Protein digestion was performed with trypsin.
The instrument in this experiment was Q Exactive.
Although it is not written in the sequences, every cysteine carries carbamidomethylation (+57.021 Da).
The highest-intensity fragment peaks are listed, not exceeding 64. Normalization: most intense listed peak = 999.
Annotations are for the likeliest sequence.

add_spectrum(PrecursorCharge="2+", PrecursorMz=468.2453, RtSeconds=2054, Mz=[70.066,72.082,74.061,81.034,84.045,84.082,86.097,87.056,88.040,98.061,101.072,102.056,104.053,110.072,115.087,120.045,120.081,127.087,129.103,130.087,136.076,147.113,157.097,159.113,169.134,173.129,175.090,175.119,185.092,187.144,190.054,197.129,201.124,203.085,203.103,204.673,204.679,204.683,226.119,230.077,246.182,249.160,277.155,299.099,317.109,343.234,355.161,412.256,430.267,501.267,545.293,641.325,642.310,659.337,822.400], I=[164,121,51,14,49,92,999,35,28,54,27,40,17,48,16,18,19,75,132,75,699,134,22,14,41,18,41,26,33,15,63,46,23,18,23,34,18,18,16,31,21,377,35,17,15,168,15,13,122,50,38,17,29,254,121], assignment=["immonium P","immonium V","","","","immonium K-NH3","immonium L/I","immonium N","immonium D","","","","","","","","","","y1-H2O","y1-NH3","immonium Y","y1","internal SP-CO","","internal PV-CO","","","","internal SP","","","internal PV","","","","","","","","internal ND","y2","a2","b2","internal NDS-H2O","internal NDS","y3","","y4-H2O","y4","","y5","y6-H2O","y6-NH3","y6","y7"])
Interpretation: LYNDSPVK
Est. probability: 99%
Molecular formula: C42H66N10O14 | Precursor mass error: +0.1 ppm | Bond coverage: 7 of 7 | Cleavage: one end was not made by the enzyme | Residues whose order the peaks leave open: none